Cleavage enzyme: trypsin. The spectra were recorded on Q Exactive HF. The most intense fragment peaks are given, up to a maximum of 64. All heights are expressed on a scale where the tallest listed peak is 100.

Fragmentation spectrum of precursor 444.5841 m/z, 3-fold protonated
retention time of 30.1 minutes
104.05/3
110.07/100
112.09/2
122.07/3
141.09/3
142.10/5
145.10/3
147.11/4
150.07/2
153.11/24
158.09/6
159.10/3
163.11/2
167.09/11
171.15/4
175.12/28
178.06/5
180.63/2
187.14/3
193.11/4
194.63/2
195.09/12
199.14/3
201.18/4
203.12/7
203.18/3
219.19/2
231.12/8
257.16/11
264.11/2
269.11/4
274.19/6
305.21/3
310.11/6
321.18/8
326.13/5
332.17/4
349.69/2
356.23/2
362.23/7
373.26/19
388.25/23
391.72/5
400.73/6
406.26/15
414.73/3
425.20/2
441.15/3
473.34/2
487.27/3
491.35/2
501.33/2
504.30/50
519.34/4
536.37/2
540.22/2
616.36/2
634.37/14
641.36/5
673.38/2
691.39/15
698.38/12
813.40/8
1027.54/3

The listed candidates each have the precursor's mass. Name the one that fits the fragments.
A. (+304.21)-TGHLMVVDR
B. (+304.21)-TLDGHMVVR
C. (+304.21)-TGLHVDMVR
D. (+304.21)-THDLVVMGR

Which one? B, (+304.21)-TLDGHMVVR.

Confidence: 99%
Interpreted peaks:
Imm-H	110.07
y4	504.30
y1	175.12
y3	373.26
b1	406.26
b4	691.39
b3	634.37
internal GH	195.09
y6	698.38
y2-NH3	257.16
internal GH-CO	167.09
y5 2+	321.18
internal MV	231.12
y7	813.40
internal MV-CO	203.12
y2	274.19
y1-NH3	158.09
internal DGH	310.11
y5	641.36
internal GHM	326.13
b2	519.34
internal VV-CO	171.15
internal HM	269.11
Imm-M	104.05
internal DGHM	441.15
b5 2+	414.73
y4-NH3	487.27
internal VV	199.14
a2	491.35
internal GHMV	425.20
y6 2+	349.69
y3-NH3	356.23
b3-H2O	616.36
Imm-R-NH3	112.09
b2-H2O	501.33
b4-H2O	673.38